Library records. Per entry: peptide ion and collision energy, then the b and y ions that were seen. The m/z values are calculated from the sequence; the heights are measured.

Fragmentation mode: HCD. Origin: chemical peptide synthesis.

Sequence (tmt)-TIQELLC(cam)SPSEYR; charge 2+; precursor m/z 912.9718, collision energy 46
175.119 70 y1
331.218 100 b1
338.182 62 y2
444.302 46 b2
554.257 2 y4
572.361 57 b3
651.310 18 y5
701.403 98 b4
738.342 9 y6
814.487 33 b5
898.372 6 y7
927.571 8 b6
1011.456 4 y8
1087.602 2 b7
1124.541 3 y9
1253.583 1 y10

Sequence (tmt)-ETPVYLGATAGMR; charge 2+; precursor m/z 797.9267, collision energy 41
175.119 47 y1
306.159 4 y2
359.213 100 b1
363.181 8 y3
434.218 12 y4
460.260 46 b2
535.266 6 y5
557.313 4 b3
606.303 4 y6
656.382 35 b4
663.324 16 y7
776.408 15 y8
819.445 29 b5
932.529 6 b6
939.472 11 y9
989.551 6 b7
1038.540 4 y10
1060.588 3 b8
1135.593 27 y11
1161.635 1 b9
1236.641 8 y12
1289.694 1 b11

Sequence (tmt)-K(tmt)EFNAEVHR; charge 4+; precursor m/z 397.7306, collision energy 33
156.593 12 y2++
175.119 89 y1
206.127 7 y3++
294.218 16 b1++
312.178 42 y2
358.739 82 b2++
411.246 42 y3
432.273 56 b3++
489.295 100 b4++
524.813 21 b5++
540.289 15 y4
589.335 11 b6++
611.326 5 y5